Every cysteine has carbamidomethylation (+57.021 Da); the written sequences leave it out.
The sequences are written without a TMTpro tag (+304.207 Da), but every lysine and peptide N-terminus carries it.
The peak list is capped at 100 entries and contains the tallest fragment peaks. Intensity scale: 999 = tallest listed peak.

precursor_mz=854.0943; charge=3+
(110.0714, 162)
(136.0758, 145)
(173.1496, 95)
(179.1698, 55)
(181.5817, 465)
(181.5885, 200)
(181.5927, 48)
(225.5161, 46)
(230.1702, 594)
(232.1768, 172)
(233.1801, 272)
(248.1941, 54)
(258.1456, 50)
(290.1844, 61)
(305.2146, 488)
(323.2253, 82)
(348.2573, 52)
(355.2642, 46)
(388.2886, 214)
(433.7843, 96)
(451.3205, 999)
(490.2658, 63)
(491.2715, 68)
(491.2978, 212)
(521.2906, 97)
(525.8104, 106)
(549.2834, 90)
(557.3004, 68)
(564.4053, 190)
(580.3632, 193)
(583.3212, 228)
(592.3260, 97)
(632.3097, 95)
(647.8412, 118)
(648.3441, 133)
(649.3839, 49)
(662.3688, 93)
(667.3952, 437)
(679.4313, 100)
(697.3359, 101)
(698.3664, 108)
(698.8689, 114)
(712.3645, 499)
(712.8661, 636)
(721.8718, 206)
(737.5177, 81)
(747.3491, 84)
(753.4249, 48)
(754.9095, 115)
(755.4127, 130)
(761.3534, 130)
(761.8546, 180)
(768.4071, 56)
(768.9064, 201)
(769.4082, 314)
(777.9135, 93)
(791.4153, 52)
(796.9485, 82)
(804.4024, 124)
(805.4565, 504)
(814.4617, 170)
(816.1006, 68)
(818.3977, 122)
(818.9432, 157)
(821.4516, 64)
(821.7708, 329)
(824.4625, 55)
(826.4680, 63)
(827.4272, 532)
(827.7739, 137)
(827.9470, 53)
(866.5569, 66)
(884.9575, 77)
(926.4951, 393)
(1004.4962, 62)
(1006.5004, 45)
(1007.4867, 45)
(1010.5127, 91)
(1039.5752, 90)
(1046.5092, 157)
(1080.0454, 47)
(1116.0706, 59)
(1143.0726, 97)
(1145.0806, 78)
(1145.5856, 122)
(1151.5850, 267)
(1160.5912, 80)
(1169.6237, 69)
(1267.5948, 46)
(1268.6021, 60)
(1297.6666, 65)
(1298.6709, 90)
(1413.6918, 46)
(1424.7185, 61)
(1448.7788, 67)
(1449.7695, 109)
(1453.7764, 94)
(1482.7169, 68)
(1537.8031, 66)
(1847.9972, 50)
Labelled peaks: y1+ (451.3205), y2+ (580.3632), y3+ (667.3952), y4+ (827.4272), y5+ (926.4951), y6+ (1039.5752), y8+ (1297.6666), b1+ (737.5177), b2+ (866.5569), b2++ (433.7843), b3++ (491.2978), b5++ (632.3097), b7++ (761.3534), y3-H2O+ (649.3839), y7-NH3+ (1151.5850), b4-H3PO4++ (525.8104), b5-H3PO4++ (583.3212), b6-H3PO4++ (647.8412), b7-H3PO4++ (712.3645), b8-H3PO4++ (768.9064), b12-H3PO4++ (1006.5004), whole tag (305.2146), b6-H3PO4++ isotope (648.3441), b7-H3PO4++ isotope (712.8661), b7++ isotope (761.8546), b8-H3PO4++ isotope (769.4082), y8+ isotope (1298.6709)
What it could be: {"KEDS(+79.97)DEEIVCSEK": "very high, 99%"}
Modified residues: phosphorylation on S4; Chemical formula: C86[13C]21H178N19[15N]6O41PS; Calculated monoisotopic mass: 2559.2597 Da; Precursor error: +0.5 ppm; From protein: Ribosome quality control complex subunit 2 (PF3D7_1202600, A0A144A0J9); Protein's organism: Plasmodium falciparum; Order not fixed by the main ion series: S4-D5

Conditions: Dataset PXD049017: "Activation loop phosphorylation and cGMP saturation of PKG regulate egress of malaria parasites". Taxonomy: Plasmodium falciparum 3D7. Sample details: strain: 3D7; material: schizonts; treatment: compound 2 for 2 h then washout for 15 min; extract: phosphopeptides (SMOAC TiO2 and Fe-NTA), high pH reversed-phase fraction; tmt mix: PKG-GFP control, pkg T695A and pkg T695E lines (rapamycin treated), 3 biological x 2 technical replicates; fraction: 4. Digestion enzyme: trypsin. The peptide ions were fragmented by HCD; the mass spectrometer was Orbitrap Eclipse.